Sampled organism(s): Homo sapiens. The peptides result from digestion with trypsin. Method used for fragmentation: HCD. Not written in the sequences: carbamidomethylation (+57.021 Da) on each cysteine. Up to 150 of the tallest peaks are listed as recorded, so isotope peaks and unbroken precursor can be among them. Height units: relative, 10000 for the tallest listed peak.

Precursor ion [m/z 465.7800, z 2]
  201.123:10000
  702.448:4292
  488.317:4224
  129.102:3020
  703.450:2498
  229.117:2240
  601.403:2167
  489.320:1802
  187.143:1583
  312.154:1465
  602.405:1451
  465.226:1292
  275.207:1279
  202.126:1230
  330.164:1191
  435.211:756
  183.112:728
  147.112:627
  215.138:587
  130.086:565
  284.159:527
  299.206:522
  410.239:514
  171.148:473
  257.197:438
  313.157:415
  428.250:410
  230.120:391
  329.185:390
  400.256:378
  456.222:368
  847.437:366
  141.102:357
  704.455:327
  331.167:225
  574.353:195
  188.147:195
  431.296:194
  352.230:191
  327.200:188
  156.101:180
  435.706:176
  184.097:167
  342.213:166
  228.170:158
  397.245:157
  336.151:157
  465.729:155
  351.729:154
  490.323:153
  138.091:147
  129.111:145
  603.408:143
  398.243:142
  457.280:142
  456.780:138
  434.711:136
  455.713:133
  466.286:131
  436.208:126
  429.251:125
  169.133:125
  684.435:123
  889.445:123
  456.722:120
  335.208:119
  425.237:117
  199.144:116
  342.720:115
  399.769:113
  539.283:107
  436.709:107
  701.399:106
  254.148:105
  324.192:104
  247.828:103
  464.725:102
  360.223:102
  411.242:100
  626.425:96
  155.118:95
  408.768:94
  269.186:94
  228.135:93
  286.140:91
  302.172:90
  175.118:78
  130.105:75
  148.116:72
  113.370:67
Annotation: 129.102 -> y1-H2O | 130.086 -> y1-NH3 | 130.105 -> y1-H2O isotope | 147.112 -> y1 | 148.116 -> y1 isotope | 187.143 -> LT-CO internal | 188.147 -> LT-CO internal isotope | 201.123 -> a2 | 202.126 -> a2 isotope | 215.138 -> LT internal | 228.135 -> LGG internal | 228.170 -> VK internal | 229.117 -> b2 | 230.120 -> b2 isotope | 257.197 -> y2-H2O | 275.207 -> y2 | 302.172 -> a3 | 312.154 -> b3-H2O | 313.157 -> b3-H2O isotope | 327.200 -> LGGV internal | 330.164 -> b3 | 331.167 -> b3 isotope | 342.213 -> GGVK internal | 342.720 -> y7-H2O^2+ | 351.729 -> y7^2+ | 425.237 -> b4-H2O | 431.296 -> y4 | 456.780 -> parent-H2O^2+ | 457.280 -> parent-H2O^2+ isotope | 488.317 -> y5 | 489.320 -> y5 isotope | 490.323 -> y5 2nd isotope | 539.283 -> b6-H2O | 601.403 -> y6 | 602.405 -> y6 isotope | 603.408 -> y6 2nd isotope | 684.435 -> y7-H2O | 702.448 -> y7 | 703.450 -> y7 isotope | 704.455 -> y7 2nd isotope
Hits:
#1 DLTLGGVKK 90%
Calculated mass: 929.5546 Da; Error: -9.8 ppm; Intensity explained: 79%; Organism: Homo sapiens; Stretches of unproven order: D1-L2, G6-V7